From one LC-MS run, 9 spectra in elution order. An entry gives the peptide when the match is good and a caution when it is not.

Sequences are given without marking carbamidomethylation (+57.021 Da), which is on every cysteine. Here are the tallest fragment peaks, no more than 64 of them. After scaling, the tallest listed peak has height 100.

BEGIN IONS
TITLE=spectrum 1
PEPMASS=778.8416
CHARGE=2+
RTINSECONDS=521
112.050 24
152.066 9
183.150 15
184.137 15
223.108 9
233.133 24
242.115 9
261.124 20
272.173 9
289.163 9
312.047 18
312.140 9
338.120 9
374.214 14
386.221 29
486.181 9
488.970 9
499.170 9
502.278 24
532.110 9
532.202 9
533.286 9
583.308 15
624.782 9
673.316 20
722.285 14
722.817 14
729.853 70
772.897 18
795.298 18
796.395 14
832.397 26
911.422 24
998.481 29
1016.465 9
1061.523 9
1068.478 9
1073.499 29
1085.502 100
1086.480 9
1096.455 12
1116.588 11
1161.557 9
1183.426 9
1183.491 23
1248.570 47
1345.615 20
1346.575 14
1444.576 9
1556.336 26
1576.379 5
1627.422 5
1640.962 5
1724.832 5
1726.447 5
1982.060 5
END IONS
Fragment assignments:
289.163 → y2
386.221 → y3
1096.455 → y9
1183.491 → y10
1346.575 → y11
374.214 → b3
583.308 → y5-H3PO4
998.481 → y9-H3PO4
1085.502 → y10-H3PO4
1248.570 → y11-H3PO4
624.782 → y11-H3PO4 2+
1345.615 → y12-H3PO4
673.316 → y12-H3PO4 2+
1073.499 → b10-H3PO4
183.150 → a2
729.853 → p-H3PO4 2+
Possible identities:
1. LPYSSDVNQS[Phospho]PNR (confidence 95%)
Theoretical neutral mass: 1555.6668 Da
Cleavages seen: 5 of 12

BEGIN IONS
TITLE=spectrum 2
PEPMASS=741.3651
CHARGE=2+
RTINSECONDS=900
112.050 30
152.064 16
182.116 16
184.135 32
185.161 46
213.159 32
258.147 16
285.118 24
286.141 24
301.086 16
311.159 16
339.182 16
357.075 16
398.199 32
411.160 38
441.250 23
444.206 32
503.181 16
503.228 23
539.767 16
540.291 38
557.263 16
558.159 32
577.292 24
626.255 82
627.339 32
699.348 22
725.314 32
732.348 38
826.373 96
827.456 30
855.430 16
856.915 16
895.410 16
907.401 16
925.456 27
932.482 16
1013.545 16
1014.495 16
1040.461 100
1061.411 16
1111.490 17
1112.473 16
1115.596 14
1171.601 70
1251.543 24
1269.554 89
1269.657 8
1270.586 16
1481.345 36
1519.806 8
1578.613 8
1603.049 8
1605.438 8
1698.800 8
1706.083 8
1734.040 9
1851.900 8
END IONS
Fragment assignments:
411.160 → y3
626.255 → y5
725.314 → y6
826.373 → y7
925.456 → y8
1040.461 → y9
1111.490 → y10
1269.554 → y12
213.159 → b2
441.250 → y4-H3PO4
627.339 → y6-H3PO4
827.456 → y8-H3PO4
1013.545 → y10-H3PO4
1171.601 → y12-H3PO4
1251.543 → y12-H2O
185.161 → a2
732.348 → p-H2O 2+
Possible identities:
1. IVGTADVTVSQS[Phospho]PK (confidence 95%)
Theoretical neutral mass: 1480.7174 Da
Cleavages seen: 8 of 13

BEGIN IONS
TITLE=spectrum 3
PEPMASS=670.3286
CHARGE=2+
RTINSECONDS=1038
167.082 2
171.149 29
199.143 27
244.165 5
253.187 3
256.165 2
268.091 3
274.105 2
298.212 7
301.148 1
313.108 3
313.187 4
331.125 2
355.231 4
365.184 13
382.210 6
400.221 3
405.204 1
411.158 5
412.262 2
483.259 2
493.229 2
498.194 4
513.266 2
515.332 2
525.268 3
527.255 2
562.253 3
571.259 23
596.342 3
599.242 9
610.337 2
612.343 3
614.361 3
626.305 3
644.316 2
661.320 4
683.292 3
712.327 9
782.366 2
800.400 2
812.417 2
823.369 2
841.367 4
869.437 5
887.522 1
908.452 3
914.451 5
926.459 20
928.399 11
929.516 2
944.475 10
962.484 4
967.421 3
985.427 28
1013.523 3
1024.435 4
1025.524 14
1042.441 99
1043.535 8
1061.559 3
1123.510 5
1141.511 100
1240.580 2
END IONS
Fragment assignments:
244.165 → y2
411.158 → y3
498.194 → y4
599.242 → y5
712.327 → y6
841.367 → y7
928.399 → y8
985.427 → y9
1042.441 → y10
1141.511 → y11
571.259 → y11 2+
1240.580 → y12
199.143 → b2
298.212 → b3
355.231 → b4
313.187 → y3-H3PO4
400.221 → y4-H3PO4
944.475 → y10-H3PO4
1024.435 → y10-H2O
1043.535 → y11-H3PO4
1123.510 → y11-H2O
562.253 → y11-H2O 2+
171.149 → a2
661.320 → p-H2O 2+
256.165 → internal-VVG
301.148 → internal-VGGS
331.125 → internal-GGSE
Possible identities:
1. VVVGGSELTSS[Phospho]PK (confidence 98%)
Theoretical neutral mass: 1338.6432 Da
Cleavages seen: 11 of 12

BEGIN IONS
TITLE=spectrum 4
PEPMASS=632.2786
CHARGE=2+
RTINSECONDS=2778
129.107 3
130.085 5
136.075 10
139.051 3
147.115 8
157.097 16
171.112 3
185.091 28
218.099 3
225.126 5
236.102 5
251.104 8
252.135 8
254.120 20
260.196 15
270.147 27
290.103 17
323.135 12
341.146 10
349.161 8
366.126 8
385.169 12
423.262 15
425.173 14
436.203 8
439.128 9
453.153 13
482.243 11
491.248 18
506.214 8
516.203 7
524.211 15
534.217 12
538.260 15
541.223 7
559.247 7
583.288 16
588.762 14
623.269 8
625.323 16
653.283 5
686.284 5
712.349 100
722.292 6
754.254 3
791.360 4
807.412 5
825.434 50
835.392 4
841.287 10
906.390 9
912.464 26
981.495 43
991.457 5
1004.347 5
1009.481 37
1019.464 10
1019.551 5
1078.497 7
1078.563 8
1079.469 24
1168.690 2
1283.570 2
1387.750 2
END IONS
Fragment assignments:
147.115 → y1
260.196 → y2
423.262 → y3
625.323 → y5
712.349 → y6
825.434 → y7
912.464 → y8
1079.469 → y9
588.762 → y10 2+
185.091 → b2
439.128 → b4
841.287 → b8
1004.347 → b9
130.085 → y1-NH3
807.412 → y7-H2O
981.495 → y9-H3PO4
491.248 → y9-H3PO4 2+
341.146 → b4-H3PO4
906.390 → b9-H3PO4
1019.464 → b10-H3PO4
157.097 → a2
583.288 → p-H3PO4 2+
623.269 → p-H2O 2+
366.126 → internal-SDY
136.075 → imm. Y
Possible identities:
1. SPS[Phospho]SLSSDYIK (confidence 95%)
Theoretical neutral mass: 1262.5432 Da
Cleavages seen: 9 of 10

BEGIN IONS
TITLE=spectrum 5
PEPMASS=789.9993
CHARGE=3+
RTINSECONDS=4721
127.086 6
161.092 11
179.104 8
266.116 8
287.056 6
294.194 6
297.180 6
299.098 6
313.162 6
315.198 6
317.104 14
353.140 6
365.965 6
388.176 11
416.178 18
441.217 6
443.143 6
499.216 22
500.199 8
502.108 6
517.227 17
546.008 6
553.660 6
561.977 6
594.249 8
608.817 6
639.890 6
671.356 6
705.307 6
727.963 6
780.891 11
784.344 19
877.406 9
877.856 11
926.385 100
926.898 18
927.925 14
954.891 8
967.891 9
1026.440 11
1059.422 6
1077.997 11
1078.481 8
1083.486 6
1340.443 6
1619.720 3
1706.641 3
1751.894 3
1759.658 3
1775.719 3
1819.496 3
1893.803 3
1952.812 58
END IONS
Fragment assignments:
705.307 → y12 2+
877.856 → y15 2+
926.385 → y16 2+
1952.812 → y17
1026.440 → y18 2+
317.104 → b3
416.178 → b4
517.227 → b5
877.406 → y16-H3PO4 2+
927.925 → y17-H3PO4 2+
967.891 → y17-H2O 2+
1077.997 → y20-H3PO4 2+
299.098 → b3-H2O
499.216 → b5-H2O
500.199 → b5-NH3
443.143 → internal-PDDD
Possible identities:
1. DSNVTPDDDVSGM[Oxidation]RS[Phospho]PSAFFK (confidence 55%)
2. DSNVTPDDDVSGM[Oxidation]RSPS[Phospho]AFFK (confidence 20%)
3. DSNVTPDDDVS[Phospho]GM[Oxidation]RSPSAFFK (confidence 10%)
The fragments leave the site open.

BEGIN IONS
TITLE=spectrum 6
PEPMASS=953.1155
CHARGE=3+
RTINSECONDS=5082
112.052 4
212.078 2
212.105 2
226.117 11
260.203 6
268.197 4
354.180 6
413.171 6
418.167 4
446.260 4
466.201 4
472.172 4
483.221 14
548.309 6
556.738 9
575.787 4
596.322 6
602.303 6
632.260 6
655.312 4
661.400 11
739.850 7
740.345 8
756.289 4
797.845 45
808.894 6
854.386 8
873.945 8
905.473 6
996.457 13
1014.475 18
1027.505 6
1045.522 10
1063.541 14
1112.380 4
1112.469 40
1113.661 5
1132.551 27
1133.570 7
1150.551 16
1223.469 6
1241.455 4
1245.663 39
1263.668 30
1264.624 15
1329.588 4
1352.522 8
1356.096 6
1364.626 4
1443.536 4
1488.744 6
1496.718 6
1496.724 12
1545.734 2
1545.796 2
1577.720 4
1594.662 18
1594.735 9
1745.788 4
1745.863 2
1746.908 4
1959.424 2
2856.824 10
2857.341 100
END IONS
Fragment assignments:
446.260 → y4
1112.469 → y10
556.738 → y10 2+
1594.662 → y14
797.845 → y14 2+
854.386 → y15 2+
548.309 → b5
661.400 → b6
905.473 → b8
1063.541 → b10
1150.551 → b11
575.787 → b11 2+
1263.668 → b12
1488.744 → b14
1745.863 → b16
1356.096 → b25 2+
602.303 → y6-H3PO4
1014.475 → y10-H3PO4
1352.522 → y12-NH3
1496.718 → y14-H3PO4
1045.522 → b10-H2O
1132.551 → b11-H2O
1245.663 → b12-H2O
212.105 → internal-PN
226.117 → internal-PQ
483.221 → internal-PQQE
Possible identities:
1. SLPLHIEDSASLPQQEPNSNS[Phospho]SGEIK (confidence 45%)
2. SLPLHIEDSASLPQQEPNSNSS[Phospho]GEIK (confidence 35%)
3. SLPLHIEDSASLPQQEPNS[Phospho]NSSGEIK (confidence 10%)
The fragments leave the site open.
Protein match: SH3 domain-containing protein 1 (SH3P1, Q9C865)
Residues: 267-292

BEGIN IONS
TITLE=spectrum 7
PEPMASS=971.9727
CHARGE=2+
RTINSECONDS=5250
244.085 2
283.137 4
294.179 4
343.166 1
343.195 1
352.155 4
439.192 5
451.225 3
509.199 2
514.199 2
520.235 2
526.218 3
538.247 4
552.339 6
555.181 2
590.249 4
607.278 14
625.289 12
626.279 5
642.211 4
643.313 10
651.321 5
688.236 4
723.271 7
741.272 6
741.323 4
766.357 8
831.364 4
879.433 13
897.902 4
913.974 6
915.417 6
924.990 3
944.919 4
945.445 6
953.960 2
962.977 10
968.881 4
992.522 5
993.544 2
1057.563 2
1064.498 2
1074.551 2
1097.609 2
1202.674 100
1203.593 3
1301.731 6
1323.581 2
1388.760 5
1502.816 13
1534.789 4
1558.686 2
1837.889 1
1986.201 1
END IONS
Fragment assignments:
294.179 → y2
538.247 → y4
651.321 → y5
766.357 → y6
879.433 → y7
992.522 → y8
1202.674 → y10
1301.731 → y11
1388.760 → y12
1502.816 → y13
555.181 → b5
642.211 → b6
741.272 → b7
1064.498 → b10
520.235 → y4-H2O
1837.889 → y16-H2O
343.166 → b4-H3PO4
643.313 → b7-H3PO4
723.271 → b7-H2O
962.977 → p-H2O 2+
552.339 → internal-PLILD
Possible identities:
1. SS[Phospho]SVNSVPLILDIEDFK (confidence 35%)
2. SSS[Phospho]VNSVPLILDIEDFK (confidence 35%)
3. S[Phospho]SSVNSVPLILDIEDFK (confidence 30%)
The fragments leave the site open.

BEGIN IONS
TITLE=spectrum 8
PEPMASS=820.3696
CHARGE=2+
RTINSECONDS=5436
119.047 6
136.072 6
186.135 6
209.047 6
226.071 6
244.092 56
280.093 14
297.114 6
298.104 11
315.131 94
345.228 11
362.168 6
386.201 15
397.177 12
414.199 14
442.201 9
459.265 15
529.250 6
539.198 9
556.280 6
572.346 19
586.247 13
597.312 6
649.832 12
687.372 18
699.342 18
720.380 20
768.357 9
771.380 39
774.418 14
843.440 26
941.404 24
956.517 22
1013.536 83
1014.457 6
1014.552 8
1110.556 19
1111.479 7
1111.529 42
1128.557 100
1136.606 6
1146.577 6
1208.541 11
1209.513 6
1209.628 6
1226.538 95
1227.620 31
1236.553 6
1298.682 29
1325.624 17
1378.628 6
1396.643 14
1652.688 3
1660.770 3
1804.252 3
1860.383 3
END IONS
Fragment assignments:
345.228 → y3
459.265 → y4
572.346 → y5
687.372 → y6
774.418 → y7
941.404 → y8
1111.529 → y10
1226.538 → y11
1325.624 → y12
1396.643 → y13
244.092 → b2
315.131 → b3
414.199 → b4
586.247 → b6
699.342 → b7
843.440 → y8-H3PO4
956.517 → y9-H3PO4
1013.536 → y10-H3PO4
1128.557 → y11-H3PO4
1208.541 → y11-H2O
1209.513 → y11-NH3
1227.620 → y12-H3PO4
1298.682 → y13-H3PO4
1378.628 → y13-H2O
649.832 → y13-H3PO4 2+
297.114 → b3-H2O
298.104 → b3-NH3
397.177 → b4-NH3
768.357 → b8-H3PO4
386.201 → a4
771.380 → p-H3PO4 2+
Possible identities:
1. DQAVDGLS[Phospho]SDLNGIR (confidence 95%)
Theoretical neutral mass: 1638.7250 Da
Cleavages seen: 11 of 14

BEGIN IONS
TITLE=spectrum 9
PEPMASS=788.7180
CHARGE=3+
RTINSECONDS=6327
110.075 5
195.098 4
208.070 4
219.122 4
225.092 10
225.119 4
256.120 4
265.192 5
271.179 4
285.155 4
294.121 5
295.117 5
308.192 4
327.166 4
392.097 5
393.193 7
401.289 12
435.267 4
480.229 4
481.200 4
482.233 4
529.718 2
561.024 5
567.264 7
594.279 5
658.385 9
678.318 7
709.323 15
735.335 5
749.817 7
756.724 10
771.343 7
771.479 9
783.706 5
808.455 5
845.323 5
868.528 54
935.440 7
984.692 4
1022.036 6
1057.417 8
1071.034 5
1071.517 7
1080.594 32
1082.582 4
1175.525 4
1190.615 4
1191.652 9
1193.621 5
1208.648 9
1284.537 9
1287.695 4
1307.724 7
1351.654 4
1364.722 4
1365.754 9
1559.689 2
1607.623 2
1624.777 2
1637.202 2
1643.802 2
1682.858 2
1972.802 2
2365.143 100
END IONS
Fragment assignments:
401.289 → y3
658.385 → y6
771.479 → y7
868.528 → y8
1080.594 → y10
1208.648 → y11
1307.724 → y12
392.097 → b3
1057.417 → b10
1284.537 → b12
271.179 → y2-NH3
1191.652 → y11-NH3
1022.036 → y20-NH3 2+
294.121 → b3-H3PO4
393.193 → b4-H3PO4
480.229 → b5-H3PO4
845.323 → b8-H2O
285.155 → internal-GVQ
Possible identities:
1. S[Phospho]HSVSGDLHGVQPDPIAADILR (confidence 70%)
2. SHS[Phospho]VSGDLHGVQPDPIAADILR (confidence 15%)
The fragments leave the site open.
Protein match: AMP deaminase (AMPD, O80452)
Residues: 201-222

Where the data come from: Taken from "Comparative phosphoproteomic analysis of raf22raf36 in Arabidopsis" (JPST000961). The analysed material came from Arabidopsis thaliana. The study examines how the Raf-like kinases Raf36 and Raf22, which act downstream of SnRK2 kinases, shape abscisic acid (ABA) signalling in Arabidopsis. Phosphoproteomes of wild-type and raf22raf36-1 double mutant plants were compared to find proteins phosphorylated downstream of these kinases. The digestion used trypsin. Tandem mass spectra were obtained on TripleTOF 5600.